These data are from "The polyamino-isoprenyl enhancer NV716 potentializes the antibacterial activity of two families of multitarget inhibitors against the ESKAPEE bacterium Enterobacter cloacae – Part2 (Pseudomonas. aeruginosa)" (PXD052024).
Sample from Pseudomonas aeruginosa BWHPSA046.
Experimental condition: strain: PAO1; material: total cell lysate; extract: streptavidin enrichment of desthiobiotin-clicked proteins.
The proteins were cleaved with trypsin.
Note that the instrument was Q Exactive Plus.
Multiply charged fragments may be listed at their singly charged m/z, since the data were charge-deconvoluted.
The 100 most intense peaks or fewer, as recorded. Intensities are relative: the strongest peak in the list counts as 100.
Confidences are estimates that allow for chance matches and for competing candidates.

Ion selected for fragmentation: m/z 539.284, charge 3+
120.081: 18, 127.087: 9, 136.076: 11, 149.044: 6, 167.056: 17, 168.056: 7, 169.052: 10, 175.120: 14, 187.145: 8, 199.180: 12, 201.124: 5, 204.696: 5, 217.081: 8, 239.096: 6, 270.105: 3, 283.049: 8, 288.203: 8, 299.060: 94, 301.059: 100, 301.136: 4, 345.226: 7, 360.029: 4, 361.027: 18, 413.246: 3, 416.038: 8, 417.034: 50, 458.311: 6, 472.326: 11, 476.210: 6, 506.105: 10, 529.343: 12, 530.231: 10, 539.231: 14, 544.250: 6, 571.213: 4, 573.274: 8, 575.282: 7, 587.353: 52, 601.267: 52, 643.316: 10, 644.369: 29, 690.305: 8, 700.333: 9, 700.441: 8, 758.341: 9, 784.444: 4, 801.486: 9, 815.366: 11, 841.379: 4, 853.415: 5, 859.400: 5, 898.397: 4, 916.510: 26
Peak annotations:
175.120: y1 +R
288.203: y2 +L
472.326: y4 +AL
587.353: y5 +D
700.441: y6 +L
801.486: y7 +T
916.510: y8 +D
530.231: b4
601.267: b5 +A
301.136: b5++
700.333: b6 +V
815.366: b7 +D
784.444: y7-NH3
898.397: b8-H2O
573.274: a5
Candidate: SRD[+57.0215]NAVDTLDALLR (confidence 0.50) / [+57.0215]-SRDNAVDTLDALLR (confidence 0.20)
Same sequence; the site is what is uncertain.